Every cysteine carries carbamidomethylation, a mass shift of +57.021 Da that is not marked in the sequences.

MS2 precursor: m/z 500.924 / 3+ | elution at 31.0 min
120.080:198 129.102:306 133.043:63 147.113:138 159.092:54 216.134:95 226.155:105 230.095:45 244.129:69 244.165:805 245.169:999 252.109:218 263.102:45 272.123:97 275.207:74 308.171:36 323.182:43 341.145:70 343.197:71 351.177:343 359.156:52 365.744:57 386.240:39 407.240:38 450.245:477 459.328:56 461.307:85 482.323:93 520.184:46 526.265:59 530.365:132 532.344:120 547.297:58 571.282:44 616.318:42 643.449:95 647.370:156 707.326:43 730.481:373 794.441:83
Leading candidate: [Carbamyl]-AHVVPCFDASKVK, very strong, 98%
Calculated monoisotopic mass: 1499.7555 Da; Matched intensity: 41%; Bonds covered: 9 of 12; Protein's organism: Homo sapiens; Stretches of unproven order: A1-H2, S10-V12
Peak labels:
imm F 120.08
y1-H2O 129.10
imm C(cam) 133.04
y1 147.11
b2 252.11
a3 323.18
b3 351.18
internal ASKV 386.24
b4 450.25
y4 461.31
internal PCFD 520.18
y9^2 526.27
y5 532.34
b5 547.30
y6 647.37
b6 707.33
y7 794.44

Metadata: The sample derives from Homo sapiens. Conditions of this sample: clinical group: histologically normal; time: adult; material: natural killer cells; extract: basic reversed-phase peptide fractionation; method: basic reversed-phase fractionation, LTQ Orbitrap Elite; fraction: 10. The proteins were cleaved with trypsin. Ion dissociation was performed by HCD.